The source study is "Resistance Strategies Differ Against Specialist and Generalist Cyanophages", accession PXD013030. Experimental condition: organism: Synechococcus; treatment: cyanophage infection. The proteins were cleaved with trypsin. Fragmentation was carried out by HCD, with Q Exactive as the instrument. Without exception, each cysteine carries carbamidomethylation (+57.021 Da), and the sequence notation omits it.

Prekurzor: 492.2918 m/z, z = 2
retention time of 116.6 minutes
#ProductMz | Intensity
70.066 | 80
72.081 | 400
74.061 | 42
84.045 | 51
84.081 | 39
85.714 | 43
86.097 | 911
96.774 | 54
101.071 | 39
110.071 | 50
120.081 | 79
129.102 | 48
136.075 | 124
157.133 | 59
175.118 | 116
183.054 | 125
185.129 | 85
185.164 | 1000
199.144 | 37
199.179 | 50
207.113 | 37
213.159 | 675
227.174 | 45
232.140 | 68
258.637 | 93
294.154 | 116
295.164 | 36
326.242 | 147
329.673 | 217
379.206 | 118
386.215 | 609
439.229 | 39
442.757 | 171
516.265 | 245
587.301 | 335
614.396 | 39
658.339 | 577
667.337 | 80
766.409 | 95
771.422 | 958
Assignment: VILAAHFGR
Reliability: 0.99
Calculated monoisotopic mass: 982.5712 Da | Intensity explained: 88% | Backbone bonds with an ion: 8 of 8 | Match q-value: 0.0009 | Order taken from the database: none
What each peak is:
immonium V 72.081
immonium L/I 86.097
immonium H 110.071
immonium F 120.081
internal LA-CO 157.133
y1 175.118
internal LA 185.129
a2 185.164
internal IL-CO 199.179
b2 213.159
internal IL 227.174
y2 232.140
y4²⁺ 258.637
y5²⁺ 294.154
b3 326.242
y6²⁺ 329.673
y3 379.206
y7²⁺ 386.215
y8²⁺ 442.757
y4 516.265
y5 587.301
y6 658.339
y7 771.422